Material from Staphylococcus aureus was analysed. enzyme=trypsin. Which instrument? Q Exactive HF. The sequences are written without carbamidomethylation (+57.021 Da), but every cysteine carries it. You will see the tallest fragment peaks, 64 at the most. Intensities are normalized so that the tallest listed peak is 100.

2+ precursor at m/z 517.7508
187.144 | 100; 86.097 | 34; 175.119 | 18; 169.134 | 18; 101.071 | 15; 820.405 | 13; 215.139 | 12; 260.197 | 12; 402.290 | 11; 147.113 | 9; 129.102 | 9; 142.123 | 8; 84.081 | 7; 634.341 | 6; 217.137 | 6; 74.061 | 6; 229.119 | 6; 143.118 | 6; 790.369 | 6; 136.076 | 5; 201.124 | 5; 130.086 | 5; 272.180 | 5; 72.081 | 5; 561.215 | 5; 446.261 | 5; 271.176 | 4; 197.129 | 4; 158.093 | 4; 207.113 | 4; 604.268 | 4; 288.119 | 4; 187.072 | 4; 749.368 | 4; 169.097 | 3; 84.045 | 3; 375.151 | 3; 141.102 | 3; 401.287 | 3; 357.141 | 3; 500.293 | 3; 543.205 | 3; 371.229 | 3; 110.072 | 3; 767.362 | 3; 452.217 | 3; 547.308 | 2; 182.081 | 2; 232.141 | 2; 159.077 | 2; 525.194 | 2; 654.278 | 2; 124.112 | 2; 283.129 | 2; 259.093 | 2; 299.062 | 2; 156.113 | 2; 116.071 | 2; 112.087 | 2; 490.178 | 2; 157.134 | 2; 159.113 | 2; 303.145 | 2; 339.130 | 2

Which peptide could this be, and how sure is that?
LMSVNEEGR
Estimated confidence: high, 99%

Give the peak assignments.
86.097 is immonium L/I, 175.119 is y1, 217.137 is a2, 790.369 is y7, 72.081 is immonium V, 158.093 is y1-NH3, 604.268 is y5, 84.045 is immonium E-H2O, 232.141 is y2, 112.087 is immonium R-NH3
Apparently also in the isolation window: TIADSTGEIK, charge 2, m/z 517.77; its peaks: 147.113 is y1, 215.139 is b2, 260.197 is y2, 446.261 is y4, 547.308 is y5, 634.341 is y6, 749.368 is y7, 820.405 is y8